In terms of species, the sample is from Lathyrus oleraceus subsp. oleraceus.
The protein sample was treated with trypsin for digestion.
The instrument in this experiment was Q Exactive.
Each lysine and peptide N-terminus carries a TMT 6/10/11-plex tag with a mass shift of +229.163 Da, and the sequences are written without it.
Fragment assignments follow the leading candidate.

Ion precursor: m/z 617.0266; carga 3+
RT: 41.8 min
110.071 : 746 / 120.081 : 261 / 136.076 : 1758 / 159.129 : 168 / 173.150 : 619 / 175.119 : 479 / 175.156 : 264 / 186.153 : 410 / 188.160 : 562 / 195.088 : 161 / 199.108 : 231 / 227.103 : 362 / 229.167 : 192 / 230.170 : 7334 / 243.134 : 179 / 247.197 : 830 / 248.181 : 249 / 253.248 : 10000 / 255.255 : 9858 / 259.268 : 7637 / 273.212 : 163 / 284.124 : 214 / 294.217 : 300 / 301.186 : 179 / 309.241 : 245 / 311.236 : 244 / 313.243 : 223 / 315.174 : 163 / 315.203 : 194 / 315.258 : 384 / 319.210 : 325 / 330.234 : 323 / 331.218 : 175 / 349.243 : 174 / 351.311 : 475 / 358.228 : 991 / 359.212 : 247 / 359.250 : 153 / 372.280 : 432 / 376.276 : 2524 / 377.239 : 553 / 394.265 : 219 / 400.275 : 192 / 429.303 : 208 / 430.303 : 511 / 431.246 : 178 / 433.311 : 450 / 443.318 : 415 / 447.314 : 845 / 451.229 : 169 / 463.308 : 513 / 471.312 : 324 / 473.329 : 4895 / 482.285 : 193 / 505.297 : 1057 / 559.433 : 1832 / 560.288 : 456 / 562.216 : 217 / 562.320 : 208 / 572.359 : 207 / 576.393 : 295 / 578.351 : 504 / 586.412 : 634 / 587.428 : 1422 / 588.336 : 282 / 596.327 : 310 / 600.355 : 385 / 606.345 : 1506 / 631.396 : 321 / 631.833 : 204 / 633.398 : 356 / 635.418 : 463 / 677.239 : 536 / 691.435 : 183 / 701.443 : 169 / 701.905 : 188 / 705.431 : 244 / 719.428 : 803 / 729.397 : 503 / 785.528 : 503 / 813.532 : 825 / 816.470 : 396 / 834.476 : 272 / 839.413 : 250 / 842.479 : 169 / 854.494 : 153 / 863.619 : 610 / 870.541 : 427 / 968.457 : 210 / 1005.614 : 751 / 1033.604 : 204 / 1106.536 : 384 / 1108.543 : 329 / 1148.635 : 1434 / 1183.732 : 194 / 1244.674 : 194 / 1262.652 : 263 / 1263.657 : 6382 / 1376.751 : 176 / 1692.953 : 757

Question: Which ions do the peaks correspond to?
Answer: tag ion (230.170), b7 (1263.657), y2 (473.329), y1 (376.276), a1 (559.433), imm(Y) (136.076), b6 (1148.635), b1 (587.428), b3 (813.532), a5 (1005.614), y3 (586.412), PEGYDD internal (677.239), a3 (785.528), b4 (870.541), y5 (816.470), b1^2 (294.217), y9 (1262.652), PEGYD internal (562.216), PEG internal (284.124), y9^2 (631.833), b5 (1033.604), b8 (1376.751), y4 (701.443), y1-17 (359.250)

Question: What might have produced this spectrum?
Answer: KPEGYDDIPK
Probability correct: 99%
Looks chimeric with: FQTLYENENGHIR (3+), giving y1 (175.119), y4 (482.285), b2 (505.297), y5 (596.327), b3 (606.345), b4 (719.428), y7 (839.413), y8 (968.457)